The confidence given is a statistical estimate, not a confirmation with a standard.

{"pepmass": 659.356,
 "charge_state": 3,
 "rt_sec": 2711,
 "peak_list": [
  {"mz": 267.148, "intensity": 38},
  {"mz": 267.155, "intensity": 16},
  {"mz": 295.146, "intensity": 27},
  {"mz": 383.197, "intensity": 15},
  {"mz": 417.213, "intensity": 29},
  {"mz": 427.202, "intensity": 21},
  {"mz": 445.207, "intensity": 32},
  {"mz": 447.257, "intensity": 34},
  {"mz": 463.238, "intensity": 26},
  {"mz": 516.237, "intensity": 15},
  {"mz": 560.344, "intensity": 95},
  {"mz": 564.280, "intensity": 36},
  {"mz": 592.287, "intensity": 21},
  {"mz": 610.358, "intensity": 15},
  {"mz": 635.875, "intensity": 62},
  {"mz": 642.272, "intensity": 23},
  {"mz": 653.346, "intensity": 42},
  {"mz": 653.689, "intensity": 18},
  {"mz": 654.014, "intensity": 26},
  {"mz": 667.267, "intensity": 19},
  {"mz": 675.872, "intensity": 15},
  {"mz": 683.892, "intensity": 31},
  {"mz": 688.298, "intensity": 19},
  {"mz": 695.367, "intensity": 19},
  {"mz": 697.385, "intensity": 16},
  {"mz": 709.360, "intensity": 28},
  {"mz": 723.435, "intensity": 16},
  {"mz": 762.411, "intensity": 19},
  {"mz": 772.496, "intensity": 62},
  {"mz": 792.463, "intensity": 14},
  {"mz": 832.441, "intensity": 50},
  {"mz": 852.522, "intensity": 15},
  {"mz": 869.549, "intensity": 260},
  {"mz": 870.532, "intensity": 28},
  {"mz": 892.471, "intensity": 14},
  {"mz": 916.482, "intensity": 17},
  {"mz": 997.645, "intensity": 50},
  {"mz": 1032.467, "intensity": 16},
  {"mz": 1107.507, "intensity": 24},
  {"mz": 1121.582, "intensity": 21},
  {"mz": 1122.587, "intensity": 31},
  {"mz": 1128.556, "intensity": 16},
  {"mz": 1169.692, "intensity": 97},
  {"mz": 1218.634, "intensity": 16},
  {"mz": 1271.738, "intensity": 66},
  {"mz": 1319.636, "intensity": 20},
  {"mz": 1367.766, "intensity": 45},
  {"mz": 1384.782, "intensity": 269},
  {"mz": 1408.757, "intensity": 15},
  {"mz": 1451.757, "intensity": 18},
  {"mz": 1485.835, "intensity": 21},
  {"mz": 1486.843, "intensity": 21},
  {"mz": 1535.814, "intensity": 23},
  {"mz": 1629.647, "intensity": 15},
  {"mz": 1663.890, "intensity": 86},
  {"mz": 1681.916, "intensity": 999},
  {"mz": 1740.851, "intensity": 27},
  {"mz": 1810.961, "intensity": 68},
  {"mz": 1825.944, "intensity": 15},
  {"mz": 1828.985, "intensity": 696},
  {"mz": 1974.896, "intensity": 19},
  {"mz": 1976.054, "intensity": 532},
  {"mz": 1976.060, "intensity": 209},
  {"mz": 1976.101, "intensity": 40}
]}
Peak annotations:
- 447.257: y4
- 560.344: y5
- 772.496: y7
- 869.549: y8
- 997.645: y9
- 1169.692: y11
- 635.875: y12^2+
- 1384.782: y13
- 1485.835: y14
- 1681.916: y16
- 1828.985: y17
- 295.146: b2
- 1107.507: b10
- 852.522: y8-NH3
- 1367.766: y13-NH3
- 683.892: y13-H2O^2+
- 1810.961: y17-H2O
- 267.148: a2
- 653.346: p-H2O^3+
- 1976.054: p
- 445.207: internal FN(-nh3)VT
- 1486.843: y14 M+1
Best hit: FFN(-nh3)VTNTGDKPLVLSNVK
Est. probability: 0.70
Next best: anything else (0.30)
Neutral mass: 1975.046 Da

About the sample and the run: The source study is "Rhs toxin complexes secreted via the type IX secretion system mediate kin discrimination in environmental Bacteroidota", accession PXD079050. Sampled organism(s): Chryseobacterium nematophagum. Recorded for this sample: material: culture supernatant (secreted proteins); time: overnight culture; extract: TCA precipitation. The digest was prepared with trypsin. The mass spectrometer used for acquisition was timsTOF HT.